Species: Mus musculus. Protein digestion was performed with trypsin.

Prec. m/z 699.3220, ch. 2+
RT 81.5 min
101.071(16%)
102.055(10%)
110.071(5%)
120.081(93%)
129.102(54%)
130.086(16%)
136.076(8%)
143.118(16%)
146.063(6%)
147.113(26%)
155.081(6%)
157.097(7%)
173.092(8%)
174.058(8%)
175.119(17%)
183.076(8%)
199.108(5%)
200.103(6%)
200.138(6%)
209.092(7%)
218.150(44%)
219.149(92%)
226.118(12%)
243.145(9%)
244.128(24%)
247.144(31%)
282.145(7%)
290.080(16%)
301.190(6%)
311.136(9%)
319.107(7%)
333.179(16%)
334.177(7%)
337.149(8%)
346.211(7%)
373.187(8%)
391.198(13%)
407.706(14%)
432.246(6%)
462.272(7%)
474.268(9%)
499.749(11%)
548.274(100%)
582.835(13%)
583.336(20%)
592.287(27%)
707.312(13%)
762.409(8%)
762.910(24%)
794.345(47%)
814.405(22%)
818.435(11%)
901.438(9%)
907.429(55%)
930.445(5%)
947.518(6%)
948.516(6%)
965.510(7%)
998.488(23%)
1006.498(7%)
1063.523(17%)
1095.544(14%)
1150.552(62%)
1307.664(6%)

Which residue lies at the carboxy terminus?
Residue: arginine (R).

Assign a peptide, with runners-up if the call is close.
1. [Acetyl]-MEPPSPQDEGLR - almost certain

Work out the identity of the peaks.
101.071 imm Q, 102.055 imm E, 146.063 a(1), 174.058 b(1), 175.119 y(1), 407.706 y(7)²⁺, 474.268 y(4), 499.749 y(9)²⁺, 548.274 y(10)²⁺, 814.405 y(7), 901.438 y(8), 998.488 y(9), 1095.544 y(10)

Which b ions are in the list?
b1.

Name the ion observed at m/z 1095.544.
What appears at m/z 1095.544 is y(10), namely the last 10 residues (PPSPQDEGLR), charge 1+.

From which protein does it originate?
Voltage-dependent L-type calcium channel subunit alpha-1S (Cacna1s, Q02789), residues 1 to 12.